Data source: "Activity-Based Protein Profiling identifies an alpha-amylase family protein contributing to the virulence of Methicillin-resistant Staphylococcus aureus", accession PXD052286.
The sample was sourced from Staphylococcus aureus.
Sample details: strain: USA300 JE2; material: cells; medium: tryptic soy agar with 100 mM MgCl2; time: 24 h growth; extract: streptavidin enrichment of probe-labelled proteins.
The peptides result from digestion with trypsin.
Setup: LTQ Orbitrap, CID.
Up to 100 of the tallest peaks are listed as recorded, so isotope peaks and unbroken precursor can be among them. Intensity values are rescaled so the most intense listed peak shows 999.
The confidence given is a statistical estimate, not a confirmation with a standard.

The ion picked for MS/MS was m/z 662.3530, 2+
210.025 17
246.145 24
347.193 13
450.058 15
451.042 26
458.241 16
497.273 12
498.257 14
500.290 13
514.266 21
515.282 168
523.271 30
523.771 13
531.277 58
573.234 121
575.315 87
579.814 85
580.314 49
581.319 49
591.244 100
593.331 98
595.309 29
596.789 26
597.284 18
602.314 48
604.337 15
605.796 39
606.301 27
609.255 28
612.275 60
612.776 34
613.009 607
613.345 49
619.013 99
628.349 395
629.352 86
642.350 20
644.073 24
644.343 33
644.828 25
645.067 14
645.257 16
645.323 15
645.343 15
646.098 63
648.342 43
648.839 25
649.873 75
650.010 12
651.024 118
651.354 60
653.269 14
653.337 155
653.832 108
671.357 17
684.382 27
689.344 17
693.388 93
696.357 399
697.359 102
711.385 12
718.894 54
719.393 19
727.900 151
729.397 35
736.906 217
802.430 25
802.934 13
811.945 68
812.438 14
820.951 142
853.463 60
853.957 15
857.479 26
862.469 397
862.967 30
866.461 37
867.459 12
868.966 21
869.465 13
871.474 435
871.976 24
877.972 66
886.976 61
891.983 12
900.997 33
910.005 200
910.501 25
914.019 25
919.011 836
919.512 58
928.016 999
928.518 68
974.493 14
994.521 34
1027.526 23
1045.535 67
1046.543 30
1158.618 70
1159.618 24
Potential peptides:
* VMVQGITGSTALF (prob. 99%)
PTMs: none
Precursor mass error: +0.8 ppm
Share of listed intensity explained: 16%
Cleavages seen: 7 of 12
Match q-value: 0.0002
Precursor neutral mass: 1322.691 Da
Interpreted peaks: 458.241 b4, 595.309 y6, 628.349 b6, 629.352 b6 isotope, 696.357 y7, 697.359 y7 isotope, 711.385 b7-H2O, 729.397 b7, 866.461 y9, 867.459 y9 isotope, 974.493 b10, 994.521 y10, 1027.526 b11-H2O, 1045.535 b11, 1046.543 b11 isotope, 1158.618 b12, 1159.618 b12 isotope